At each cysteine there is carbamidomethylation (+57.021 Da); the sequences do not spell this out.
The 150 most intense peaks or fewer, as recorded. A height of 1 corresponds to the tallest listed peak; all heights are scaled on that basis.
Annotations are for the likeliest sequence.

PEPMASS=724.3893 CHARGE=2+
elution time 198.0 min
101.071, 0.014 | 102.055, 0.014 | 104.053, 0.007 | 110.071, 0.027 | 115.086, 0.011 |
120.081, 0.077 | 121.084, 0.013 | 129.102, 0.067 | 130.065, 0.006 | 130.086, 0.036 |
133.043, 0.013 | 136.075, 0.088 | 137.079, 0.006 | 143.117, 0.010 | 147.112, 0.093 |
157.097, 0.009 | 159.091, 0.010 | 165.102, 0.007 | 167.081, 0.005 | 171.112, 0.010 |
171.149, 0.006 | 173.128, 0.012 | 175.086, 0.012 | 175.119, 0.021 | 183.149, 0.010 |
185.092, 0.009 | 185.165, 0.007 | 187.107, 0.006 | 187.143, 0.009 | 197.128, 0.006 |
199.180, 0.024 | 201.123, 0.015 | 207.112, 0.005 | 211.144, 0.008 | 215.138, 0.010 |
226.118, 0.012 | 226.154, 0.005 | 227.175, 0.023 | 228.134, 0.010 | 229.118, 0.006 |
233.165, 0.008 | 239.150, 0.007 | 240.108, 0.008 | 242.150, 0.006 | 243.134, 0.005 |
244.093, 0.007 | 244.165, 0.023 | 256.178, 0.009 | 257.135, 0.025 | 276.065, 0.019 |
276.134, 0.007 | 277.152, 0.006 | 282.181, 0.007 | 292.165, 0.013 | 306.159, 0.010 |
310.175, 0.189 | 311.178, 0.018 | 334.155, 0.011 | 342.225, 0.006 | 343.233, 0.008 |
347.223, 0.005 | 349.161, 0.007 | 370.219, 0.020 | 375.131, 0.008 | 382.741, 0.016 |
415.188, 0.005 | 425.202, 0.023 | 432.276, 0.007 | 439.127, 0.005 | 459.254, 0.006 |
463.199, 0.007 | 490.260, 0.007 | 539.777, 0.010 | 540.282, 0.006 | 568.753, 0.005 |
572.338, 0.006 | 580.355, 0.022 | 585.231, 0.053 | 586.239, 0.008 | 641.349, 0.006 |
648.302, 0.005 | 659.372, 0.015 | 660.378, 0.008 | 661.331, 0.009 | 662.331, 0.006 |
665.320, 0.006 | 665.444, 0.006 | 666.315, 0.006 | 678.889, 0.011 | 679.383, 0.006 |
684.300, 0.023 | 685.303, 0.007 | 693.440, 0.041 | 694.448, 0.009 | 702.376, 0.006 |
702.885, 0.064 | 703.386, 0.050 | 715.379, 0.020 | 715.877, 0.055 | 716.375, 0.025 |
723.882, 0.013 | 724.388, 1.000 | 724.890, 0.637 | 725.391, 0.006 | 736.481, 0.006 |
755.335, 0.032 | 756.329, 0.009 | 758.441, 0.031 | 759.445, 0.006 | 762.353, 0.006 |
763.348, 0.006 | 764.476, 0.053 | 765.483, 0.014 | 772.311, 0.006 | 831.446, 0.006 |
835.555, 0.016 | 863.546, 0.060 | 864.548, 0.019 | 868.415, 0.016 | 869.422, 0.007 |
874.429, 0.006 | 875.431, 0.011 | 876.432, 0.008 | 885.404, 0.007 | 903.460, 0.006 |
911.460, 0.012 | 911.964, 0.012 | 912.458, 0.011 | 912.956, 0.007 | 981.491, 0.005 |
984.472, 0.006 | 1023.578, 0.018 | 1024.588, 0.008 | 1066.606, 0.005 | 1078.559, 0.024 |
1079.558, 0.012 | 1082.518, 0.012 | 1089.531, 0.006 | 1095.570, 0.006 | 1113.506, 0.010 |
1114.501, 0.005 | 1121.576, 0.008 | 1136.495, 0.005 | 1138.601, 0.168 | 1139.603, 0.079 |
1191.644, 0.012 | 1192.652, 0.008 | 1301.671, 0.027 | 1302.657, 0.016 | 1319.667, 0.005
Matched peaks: 147.112 = y(1), 310.175 = y(2), 425.202 = y(3), 585.231 = y(4), 684.300 = y(5), 755.335 = y(6), 868.415 = y(7), 1078.559 = y(9), 539.777 = y(9) 2+, 1191.644 = y(10), 257.135 = b(2), 370.219 = b(3), 580.355 = b(5), 693.440 = b(6), 347.223 = b(6) 2+, 764.476 = b(7), 382.741 = b(7) 2+, 863.546 = b(8), 432.276 = b(8) 2+, 1023.578 = b(9), 1138.601 = b(10), 1301.671 = b(11), 129.102 = y(1)-H2O, 130.086 = y(1)-NH3, 292.165 = y(2)-H2O, 240.108 = b(2)-NH3, 1121.576 = b(10)-NH3, 342.225 = a(3), 665.444 = a(6), 736.481 = a(7), 835.555 = a(8), 715.379 = p-H2O 2+, 715.877 = p-NH3 2+, 724.388 = p 2+, 143.117 = int AV-CO, 171.112 = int AV, 183.149 = int LP-CO, 199.180 = int LL-CO, 211.144 = int LP, 227.175 = int LL, 276.065 = int CD, 375.131 = int VCD, 439.127 = int CDY, 133.043 = imm(C(cam)), 136.075 = imm(Y), 137.079 = imm(Y) isotope, 311.178 = y(2) isotope, 540.282 = y(9) 2+ isotope, 586.239 = y(4) isotope, 685.303 = y(5) isotope, 694.448 = b(6) isotope, 716.375 = p-NH3 2+ isotope, 724.890 = p 2+ isotope, 725.391 = p 2+ 2nd isotope, 765.483 = b(7) isotope, 864.548 = b(8) isotope, 869.422 = y(7) isotope, 1024.588 = b(9) isotope, 1079.558 = y(9) isotope, 1139.603 = b(10) isotope, 1192.652 = y(10) isotope
Possible sequences:
* [Carbamyl]-GRLPLLAVCDYK, very strong
Precursor mass error: -0.9 ppm
Share of listed intensity explained: 77%
Backbone bonds with an ion: 9 of 11
Source protein: Plectin (PLEC, Q15149)
Protein positions: 942-953
Observed mass: 1446.764 Da

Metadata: In terms of species, the sample is from Homo sapiens. Conditions of this sample: material: cell line; strain: 59M. The peptides result from digestion with trypsin. Dissociation method: HCD.